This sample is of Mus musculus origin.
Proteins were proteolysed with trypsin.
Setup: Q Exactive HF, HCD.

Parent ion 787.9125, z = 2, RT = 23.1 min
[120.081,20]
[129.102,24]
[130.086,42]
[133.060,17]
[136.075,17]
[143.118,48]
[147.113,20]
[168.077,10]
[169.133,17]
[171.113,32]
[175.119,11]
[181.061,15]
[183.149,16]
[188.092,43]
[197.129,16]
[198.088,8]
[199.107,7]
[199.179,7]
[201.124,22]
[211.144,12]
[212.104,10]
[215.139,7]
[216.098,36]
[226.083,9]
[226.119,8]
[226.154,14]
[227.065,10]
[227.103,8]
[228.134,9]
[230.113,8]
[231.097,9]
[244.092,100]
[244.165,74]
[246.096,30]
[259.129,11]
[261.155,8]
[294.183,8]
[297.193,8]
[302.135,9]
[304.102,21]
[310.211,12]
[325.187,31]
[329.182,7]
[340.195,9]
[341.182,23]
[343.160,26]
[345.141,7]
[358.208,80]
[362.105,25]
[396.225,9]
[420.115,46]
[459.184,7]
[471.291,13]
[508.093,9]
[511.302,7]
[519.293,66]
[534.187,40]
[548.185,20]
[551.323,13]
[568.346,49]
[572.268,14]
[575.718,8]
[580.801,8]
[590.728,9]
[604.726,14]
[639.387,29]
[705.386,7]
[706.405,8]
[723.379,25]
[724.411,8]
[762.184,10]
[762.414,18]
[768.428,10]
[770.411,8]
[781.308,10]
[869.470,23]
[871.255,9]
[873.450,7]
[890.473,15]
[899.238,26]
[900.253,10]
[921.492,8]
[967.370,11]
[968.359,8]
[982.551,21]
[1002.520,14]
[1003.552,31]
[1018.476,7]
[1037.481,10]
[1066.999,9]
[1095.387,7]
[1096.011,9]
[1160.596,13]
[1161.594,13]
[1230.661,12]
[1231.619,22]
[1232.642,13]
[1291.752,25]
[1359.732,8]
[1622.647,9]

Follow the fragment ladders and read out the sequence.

Precursor: m/z 787.9125; charge: 2+; neutral mass: 1573.810 Da.

y series, read from the C-terminus, starting from water plus a proton (19.018):
y1 147.113: +128.095 = K
y2 261.155: +114.042 = N
y3 358.208: +97.053 = P
y4 471.291: +113.083 = L/I
y6 705.386: +234.095 = a gap that fits A + Y, or F + S, or H + P (order open)
y7 762.414: +57.028 = G
y8 890.473: +128.059 = Q
y9 1003.552: +113.079 = L/I
y? 1359.732: +356.180 = an unresolved gap
What remains between the final y ion and the whole peptide (MH+)? 215.09 = a gap that fits N + T, or Q + S (order open)

Stepping through the b ions from the N-terminus, beginning from a proton (1.007):
b2 216.098: +215.091 = a gap that fits N + T, or Q + S (order open)
b3 345.141: +129.043 = E
b4 459.184: +114.043 = N
b5 572.268: +113.084 = L/I

The steps fix [215.091]ENLLQG[234.095]LPNK, where a mass stands for residues that they leave open. Each L may be isoleucine.

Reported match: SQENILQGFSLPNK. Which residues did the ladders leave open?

215.091 = SQ (calculated 215.091)
234.095 = FS (calculated 234.100)
Calculated mass 1573.810 Da; observed 1573.810 Da.

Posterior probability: 99%
Fragment annotation: 147.11 [y1], 261.16 [y2], 358.21 [y3], 471.29 [y4], 705.39 [y6], 762.41 [y7], 890.47 [y8], 1003.55 [y9], 1359.73 [y12], 216.10 [b2], 345.14 [b3], 459.18 [b4], 572.27 [b5], 129.10 [y1-H2O], 130.09 [y1-NH3], 340.20 [y3-H2O], 341.18 [y3-NH3], 873.45 [y8-NH3], 198.09 [b2-H2O], 325.19 [internal-LPN], 120.08 [F immonium]